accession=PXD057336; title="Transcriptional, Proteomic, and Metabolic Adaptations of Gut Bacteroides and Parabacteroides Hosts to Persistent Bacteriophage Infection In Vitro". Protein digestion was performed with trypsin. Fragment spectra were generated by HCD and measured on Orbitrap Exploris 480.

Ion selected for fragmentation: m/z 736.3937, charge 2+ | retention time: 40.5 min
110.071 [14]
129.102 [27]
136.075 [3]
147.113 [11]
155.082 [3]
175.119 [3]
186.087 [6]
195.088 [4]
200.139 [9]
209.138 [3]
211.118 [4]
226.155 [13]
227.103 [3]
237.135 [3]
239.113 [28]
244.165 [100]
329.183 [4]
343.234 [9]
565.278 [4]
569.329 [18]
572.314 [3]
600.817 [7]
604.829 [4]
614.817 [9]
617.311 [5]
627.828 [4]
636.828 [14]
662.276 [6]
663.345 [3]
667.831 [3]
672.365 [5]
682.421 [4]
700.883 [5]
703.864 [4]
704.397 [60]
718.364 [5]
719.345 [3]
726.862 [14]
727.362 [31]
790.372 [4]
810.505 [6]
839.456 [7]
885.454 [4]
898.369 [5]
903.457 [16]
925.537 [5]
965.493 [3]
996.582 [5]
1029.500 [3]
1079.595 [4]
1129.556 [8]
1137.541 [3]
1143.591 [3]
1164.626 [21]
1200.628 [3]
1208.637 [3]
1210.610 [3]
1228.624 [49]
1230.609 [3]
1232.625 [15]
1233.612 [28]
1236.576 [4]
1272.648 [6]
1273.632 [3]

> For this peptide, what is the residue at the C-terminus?
Lysine, symbol K.

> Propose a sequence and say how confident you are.
AKEM[Oxidation]ADKLPEVPK
Chance of being right: 0.99
Could also be: none found

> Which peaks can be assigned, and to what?
y1 147.113
y2 244.165
y3 343.234
y5 569.329
y6 682.421
y7 810.505
y8 925.537
y9 996.582
y10 1143.591
y10++ 572.314
y11 1272.648
y11++ 636.828
y12++ 700.883
b2 200.139
b3 329.183
b6 662.276
b7 790.372
b8 903.457
b10 1129.556
b10++ 565.278
b11 1228.624
b11++ 614.817
b12++ 663.345
y1-H2O 129.102
y2-H2O 226.155
y11-CH4SO++ 604.829
y11-H2O++ 627.828
b8-CH4SO 839.456
b8-H2O 885.454
b11-CH4SO 1164.626
b11-H2O 1210.610
a11 1200.628
p-CH4SO++ 704.397
internal-PE 227.103